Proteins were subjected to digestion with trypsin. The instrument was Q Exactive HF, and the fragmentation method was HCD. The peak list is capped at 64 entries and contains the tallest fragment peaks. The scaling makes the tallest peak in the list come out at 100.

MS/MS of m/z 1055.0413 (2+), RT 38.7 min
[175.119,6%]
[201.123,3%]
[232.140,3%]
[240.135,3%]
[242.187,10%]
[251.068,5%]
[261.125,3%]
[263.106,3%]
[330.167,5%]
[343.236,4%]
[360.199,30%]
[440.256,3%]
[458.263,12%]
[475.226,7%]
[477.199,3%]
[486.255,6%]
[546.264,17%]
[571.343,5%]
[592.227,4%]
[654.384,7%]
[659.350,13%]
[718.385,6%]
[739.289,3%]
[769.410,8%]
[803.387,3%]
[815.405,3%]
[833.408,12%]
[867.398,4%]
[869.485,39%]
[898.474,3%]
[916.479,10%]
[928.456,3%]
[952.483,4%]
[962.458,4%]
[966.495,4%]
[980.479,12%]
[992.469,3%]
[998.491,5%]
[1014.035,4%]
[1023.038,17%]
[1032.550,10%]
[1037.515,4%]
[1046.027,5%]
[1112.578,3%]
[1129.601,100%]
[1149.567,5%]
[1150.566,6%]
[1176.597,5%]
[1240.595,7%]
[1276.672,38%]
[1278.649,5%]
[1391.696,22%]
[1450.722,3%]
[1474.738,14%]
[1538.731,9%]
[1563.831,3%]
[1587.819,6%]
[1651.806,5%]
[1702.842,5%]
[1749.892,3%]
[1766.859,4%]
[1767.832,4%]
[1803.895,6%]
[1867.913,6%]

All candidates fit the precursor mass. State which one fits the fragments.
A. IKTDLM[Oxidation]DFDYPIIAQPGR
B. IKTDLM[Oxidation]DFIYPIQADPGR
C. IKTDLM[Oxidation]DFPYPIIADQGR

Option C: IKTDLM[Oxidation]DFPYPIIADQGR. Counting the matched b and y ions gives 17 for A, 17 for B and 26 for C.

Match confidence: 99%
Identified fragments: y1 (175.119), y2 (232.140), b2 (242.187), int(LM[Oxidation]) (261.125), int(TDL) (330.167), b3 (343.236), y3 (360.199), b4-H2O (440.256), b4 (458.263), y4 (475.226), int(TDLM[Oxidation]) (477.199), y5 (546.264), b5 (571.343), b6-CH4SO (654.384), y6 (659.350), b6 (718.385), b7-CH4SO (769.410), b7-H2O (815.405), b7 (833.408), y8 (869.485), b8-CH4SO (916.479), a8 (952.483), b8-H2O (962.458), y17-CH4SO²⁺ (966.495), b8 (980.479), y17²⁺ (998.491), p-CH4SO²⁺ (1023.038), y9 (1032.550), p-H2O²⁺ (1046.027), y10-NH3 (1112.578), y10 (1129.601), b10-CH4SO (1176.597), b10 (1240.595), y11 (1276.672), y12 (1391.696), b12 (1450.722), y13-CH4SO (1474.738), y13 (1538.731), b13 (1563.831), y14-CH4SO (1587.819), y14 (1651.806), y15-CH4SO (1702.842), b15 (1749.892), y15 (1766.859), y16-CH4SO (1803.895)